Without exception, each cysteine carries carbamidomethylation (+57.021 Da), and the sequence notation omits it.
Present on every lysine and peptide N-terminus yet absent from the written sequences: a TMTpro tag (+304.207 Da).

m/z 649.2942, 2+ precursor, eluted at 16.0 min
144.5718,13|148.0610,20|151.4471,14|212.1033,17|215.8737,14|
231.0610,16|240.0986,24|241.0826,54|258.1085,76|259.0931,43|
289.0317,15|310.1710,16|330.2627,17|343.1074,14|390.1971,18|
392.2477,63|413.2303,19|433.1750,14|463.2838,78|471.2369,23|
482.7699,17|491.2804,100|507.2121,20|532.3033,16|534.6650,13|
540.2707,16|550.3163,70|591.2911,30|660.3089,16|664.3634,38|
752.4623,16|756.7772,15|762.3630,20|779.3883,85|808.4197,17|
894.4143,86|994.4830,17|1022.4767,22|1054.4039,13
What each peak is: 148.0610 [y1]; 392.2477 [b1]; 463.2838 [b2]; 550.3163 [b3]; 664.3634 [b4]; 779.3883 [b5]; 894.4143 [b6]; 1022.4767 [b7]; 258.1085 [y2-H2O]; 259.0931 [y2-NH3]; 532.3033 [b3-H2O]; 762.3630 [b5-NH3]; 994.4830 [a7]; 231.0610 [internal DD]
Putative peptide: SASNDDQQE
Confidence: near certain, 99%
Modifications: only the fixed ones
Elemental formula: C44[13C]7H81N13[15N]2O24
Calculated monoisotopic mass: 1296.5754 Da
Precursor error: -1.2 ppm
Intensity explained: 54%
Species: Homo sapiens
Neutral mass: 1296.574 Da
Stretches of unproven order: none

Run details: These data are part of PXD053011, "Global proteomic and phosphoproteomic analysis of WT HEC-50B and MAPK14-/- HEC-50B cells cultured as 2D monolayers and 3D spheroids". Source species: Homo sapiens. Recorded for this sample: strain: HEC-50B; material: cells; time: 12 days culture; extract: phosphopeptides (Fe-NTA enrichment); mixed conditions: wild type and MAPK14 knockout, 2D monolayer and 3D spheroid; fraction: 3. The digesting enzyme was trypsin. MS/MS on Orbitrap Exploris 480, fragmentation by HCD.